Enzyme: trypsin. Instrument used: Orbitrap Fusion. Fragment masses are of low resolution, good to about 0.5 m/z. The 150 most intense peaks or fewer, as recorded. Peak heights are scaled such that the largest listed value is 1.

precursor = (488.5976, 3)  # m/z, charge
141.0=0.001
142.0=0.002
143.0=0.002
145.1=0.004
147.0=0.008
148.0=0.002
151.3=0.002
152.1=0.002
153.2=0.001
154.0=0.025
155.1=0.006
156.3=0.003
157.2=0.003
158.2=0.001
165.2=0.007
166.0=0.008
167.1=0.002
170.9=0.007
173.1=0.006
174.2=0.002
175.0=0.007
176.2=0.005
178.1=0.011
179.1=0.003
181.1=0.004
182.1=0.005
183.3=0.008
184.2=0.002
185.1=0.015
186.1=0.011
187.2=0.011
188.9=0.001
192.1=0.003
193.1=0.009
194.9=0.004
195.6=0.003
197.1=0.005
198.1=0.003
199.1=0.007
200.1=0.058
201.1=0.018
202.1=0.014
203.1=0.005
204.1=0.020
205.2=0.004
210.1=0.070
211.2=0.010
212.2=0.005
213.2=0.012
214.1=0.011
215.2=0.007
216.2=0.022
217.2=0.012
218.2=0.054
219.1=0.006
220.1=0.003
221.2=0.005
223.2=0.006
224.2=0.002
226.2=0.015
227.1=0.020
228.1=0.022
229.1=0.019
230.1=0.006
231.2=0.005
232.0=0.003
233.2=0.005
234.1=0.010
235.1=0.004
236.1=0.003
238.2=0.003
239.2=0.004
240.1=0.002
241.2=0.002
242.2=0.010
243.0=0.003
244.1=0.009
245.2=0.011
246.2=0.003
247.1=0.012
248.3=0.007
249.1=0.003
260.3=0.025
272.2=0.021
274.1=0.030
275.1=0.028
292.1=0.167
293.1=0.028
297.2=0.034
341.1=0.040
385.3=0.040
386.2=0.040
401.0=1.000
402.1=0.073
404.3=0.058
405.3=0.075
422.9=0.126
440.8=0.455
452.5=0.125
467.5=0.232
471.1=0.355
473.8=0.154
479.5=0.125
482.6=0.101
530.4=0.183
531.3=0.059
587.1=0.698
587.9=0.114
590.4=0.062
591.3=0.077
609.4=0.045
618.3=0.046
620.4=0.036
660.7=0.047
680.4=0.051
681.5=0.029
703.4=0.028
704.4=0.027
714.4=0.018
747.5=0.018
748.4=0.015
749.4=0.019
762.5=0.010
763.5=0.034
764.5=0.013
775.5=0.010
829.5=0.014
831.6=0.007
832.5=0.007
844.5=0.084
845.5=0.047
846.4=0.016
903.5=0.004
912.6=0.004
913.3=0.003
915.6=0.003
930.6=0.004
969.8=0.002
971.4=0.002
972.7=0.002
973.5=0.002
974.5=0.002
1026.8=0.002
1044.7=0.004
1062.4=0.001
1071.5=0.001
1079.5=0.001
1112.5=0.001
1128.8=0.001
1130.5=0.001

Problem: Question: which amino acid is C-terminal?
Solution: K = lysine.

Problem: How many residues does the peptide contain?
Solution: The peptide is 13 residues long.

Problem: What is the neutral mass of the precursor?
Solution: Evaluating 3 × (m/z − 1.00728) gives 1462.771 Da.

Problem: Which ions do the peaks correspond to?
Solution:
404.3,y4
618.3,y6 +TL
844.5,y8 +PE
422.9,y8 2+
530.4,y10 2+ +SK
587.1,y11 2+ +L
660.7,y12 2+ +M[Oxidation]
440.8,y12 3+
292.1,b2 +[Carbamidomethyl]-SM[Oxidation]
405.3,b3 +L
620.4,b5 +SK
274.1,b2-H2O
482.6,parent-H2O 3+
845.5,y8 13C

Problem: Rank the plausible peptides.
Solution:
1. [Carbamidomethyl]-SM[Oxidation]LSKPETLSIGK, highly likely, 85%
2. another sequence or form, less likely, 15%

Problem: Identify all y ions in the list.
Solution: y4, y6, y8, y10, y11 and y12.

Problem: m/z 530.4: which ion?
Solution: Ion: y10 2+. m/z: 530.4. Corresponds to the last 10 residues (SKPETLSIGK), charge 2+.

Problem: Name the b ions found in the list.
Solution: b2, b3 and b5.